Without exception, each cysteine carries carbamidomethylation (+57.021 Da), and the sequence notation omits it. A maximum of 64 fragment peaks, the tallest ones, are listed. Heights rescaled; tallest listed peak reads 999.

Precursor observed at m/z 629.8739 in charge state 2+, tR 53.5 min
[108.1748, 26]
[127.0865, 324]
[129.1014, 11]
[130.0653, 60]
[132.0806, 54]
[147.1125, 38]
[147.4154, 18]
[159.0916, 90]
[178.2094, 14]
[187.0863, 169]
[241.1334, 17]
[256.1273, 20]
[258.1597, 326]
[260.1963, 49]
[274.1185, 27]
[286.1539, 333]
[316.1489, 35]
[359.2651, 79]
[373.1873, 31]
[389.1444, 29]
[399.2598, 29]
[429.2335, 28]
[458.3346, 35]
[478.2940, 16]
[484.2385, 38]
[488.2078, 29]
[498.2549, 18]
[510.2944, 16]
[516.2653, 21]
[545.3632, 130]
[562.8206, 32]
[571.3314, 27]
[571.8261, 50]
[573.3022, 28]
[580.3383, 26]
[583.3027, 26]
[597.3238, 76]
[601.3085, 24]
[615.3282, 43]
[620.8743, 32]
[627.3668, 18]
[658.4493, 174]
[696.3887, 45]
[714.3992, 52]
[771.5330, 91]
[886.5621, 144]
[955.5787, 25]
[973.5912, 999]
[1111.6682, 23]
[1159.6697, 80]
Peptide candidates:
1. VWSDIISVVIK, 99%
Calculated mass: 1257.7333 Da; Mass error: -0.0 ppm; Observed mass: 1257.733 Da; Stretches of unproven order: none
Fragment annotation: 147.1125 (y1) | 260.1963 (y2) | 359.2651 (y3) | 458.3346 (y4) | 545.3632 (y5) | 658.4493 (y6) | 771.5330 (y7) | 886.5621 (y8) | 973.5912 (y9) | 1159.6697 (y10) | 580.3383 (y10++) | 286.1539 (b2) | 373.1873 (b3) | 488.2078 (b4) | 129.1014 (y1-H2O) | 955.5787 (y9-H2O) | 478.2940 (y9-H2O++) | 571.3314 (y10-H2O++) | 571.8261 (y10-NH3++) | 258.1597 (a2) | 620.8743 (parent-H2O++) | 274.1185 (int(WS)) | 316.1489 (int(SDI)) | 389.1444 (int(WSD)) | 399.2598 (int(ISVV)) | 429.2335 (int(SDII)) | 159.0916 (imm. W)

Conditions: The sample: run type: standard; material: synthetic tryptic peptide pool. The peptide ions were fragmented by HCD; the mass spectrometer was Orbitrap Fusion ETD. No biological sample was used; the peptides were synthesised.